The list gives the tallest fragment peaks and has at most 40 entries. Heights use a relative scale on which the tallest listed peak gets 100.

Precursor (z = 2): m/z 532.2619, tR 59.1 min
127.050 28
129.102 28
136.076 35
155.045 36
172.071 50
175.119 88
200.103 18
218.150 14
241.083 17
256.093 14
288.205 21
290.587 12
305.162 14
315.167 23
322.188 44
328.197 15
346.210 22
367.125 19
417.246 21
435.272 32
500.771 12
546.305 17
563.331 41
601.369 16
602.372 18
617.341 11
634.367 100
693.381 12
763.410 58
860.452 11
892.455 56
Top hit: GNEEAQIFR - very high, 99%
Modified residues: none
Formula: C45H70N14O16
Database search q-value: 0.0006
Species: Homo sapiens
Observed mass: 1062.509 Da
Residues whose order the peaks leave open: G1-N2
Peak labels: 634.367 [y5] | 175.119 [y1] | 763.410 [y6] | 892.455 [y7] | 172.071 [b2] | 322.188 [y2] | 563.331 [y4] | 155.045 [b2-17] | 435.272 [y3] | 200.103 [int AQ] | 546.305 [y4-17] | 305.162 [y2-17] | 617.341 [y5-17]

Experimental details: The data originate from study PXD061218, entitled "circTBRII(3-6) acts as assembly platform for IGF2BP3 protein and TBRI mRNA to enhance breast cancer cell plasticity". Biological source: Homo sapiens. Conditions of this sample: strain: MDA-MB-231; material: cell lysate; extract: RNA pull-down with biotinylated antisense probe, on-bead tryptic digest. The peptides result from digestion with trypsin. Recorded with HCD fragmentation (instrument: Orbitrap Exploris 480).